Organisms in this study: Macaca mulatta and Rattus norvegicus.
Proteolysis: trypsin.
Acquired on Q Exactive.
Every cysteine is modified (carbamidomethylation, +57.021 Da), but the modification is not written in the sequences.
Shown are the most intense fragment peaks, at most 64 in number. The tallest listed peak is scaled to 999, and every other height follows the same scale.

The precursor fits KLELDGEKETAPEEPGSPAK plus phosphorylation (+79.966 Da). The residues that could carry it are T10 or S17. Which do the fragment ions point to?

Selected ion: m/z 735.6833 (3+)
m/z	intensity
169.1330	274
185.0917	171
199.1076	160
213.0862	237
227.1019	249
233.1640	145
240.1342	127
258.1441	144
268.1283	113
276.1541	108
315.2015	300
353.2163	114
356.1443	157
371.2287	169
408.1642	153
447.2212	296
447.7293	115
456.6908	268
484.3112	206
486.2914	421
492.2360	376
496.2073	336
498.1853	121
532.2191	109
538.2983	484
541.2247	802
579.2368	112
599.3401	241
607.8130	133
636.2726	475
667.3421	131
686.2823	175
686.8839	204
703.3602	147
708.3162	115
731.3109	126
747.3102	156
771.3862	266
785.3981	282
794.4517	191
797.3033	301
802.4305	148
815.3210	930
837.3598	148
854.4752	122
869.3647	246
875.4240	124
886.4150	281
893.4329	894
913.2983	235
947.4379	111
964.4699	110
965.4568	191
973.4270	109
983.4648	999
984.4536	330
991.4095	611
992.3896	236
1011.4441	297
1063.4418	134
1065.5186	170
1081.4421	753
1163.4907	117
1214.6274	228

The answer is S17, corresponding to KLELDGEKETAPEEPGS[Phospho]PAK. Supporting ion data: y9 2+ at 496.2073, y6 at 636.2726 and y9 at 991.4095. Fit: S17, not T10.

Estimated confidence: 98%
Peak identities:
* 315.2015 = y3
* 353.2163 = b3-H2O
* 356.1443 = int(PEE)
* 371.2287 = b3
* 447.2212 = y9-H3PO4 2+
* 484.3112 = b4
* 496.2073 = y9 2+
* 538.2983 = y6-H3PO4
* 599.3401 = b5
* 607.8130 = b11 2+
* 636.2726 = y6
* 667.3421 = y7-H3PO4
* 747.3102 = y7-H2O
* 785.3981 = b7
* 893.4329 = y9-H3PO4
* 964.4699 = y10-H3PO4
* 973.4270 = y18-H2O 2+
* 991.4095 = y9
* 1065.5186 = y11-H3PO4
* 1163.4907 = y11
* 1214.6274 = b11